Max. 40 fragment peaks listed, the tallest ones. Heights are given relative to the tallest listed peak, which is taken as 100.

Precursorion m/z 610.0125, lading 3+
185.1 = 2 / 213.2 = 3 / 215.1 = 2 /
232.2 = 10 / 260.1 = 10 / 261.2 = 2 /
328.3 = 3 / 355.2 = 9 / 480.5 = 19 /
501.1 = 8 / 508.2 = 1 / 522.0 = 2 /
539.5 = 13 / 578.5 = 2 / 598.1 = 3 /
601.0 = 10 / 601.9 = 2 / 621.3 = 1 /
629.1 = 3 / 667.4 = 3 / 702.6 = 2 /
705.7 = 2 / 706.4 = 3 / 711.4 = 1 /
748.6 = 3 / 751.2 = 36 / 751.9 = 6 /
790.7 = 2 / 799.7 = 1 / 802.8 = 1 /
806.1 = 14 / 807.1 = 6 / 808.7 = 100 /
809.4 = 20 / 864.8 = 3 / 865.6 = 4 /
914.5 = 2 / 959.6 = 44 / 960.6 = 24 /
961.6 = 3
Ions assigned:
- 260.1: y4^2
- 629.1: y11^2
- 751.2: y13^2 +PF
- 808.7: y14^2 +D
- 539.5: y14^3
- 864.8: y15^2 +I
- 213.2: b2 +VI
- 328.3: b3 +D
- 185.1: a2
- 501.1: y13^3 or y4-NH3
Possible peptides:
- VIDPFTIKPIDAETIR, probability 99%
Monoisotopic mass: 1827.0142 Da | Error: +0.8 ppm | Bond coverage: 5 of 15 | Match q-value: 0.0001 | Precursor neutral mass: 1827.016 Da

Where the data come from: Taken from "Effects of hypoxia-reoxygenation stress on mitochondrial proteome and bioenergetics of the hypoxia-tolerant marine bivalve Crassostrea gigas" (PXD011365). The sample was obtained from Magallana gigas. Sample conditions: material: gill mitochondria; extract: phosphoprotein-enriched mitochondrial proteins. The digestion used trypsin. Fragment masses are of low resolution, good to about 0.5 m/z.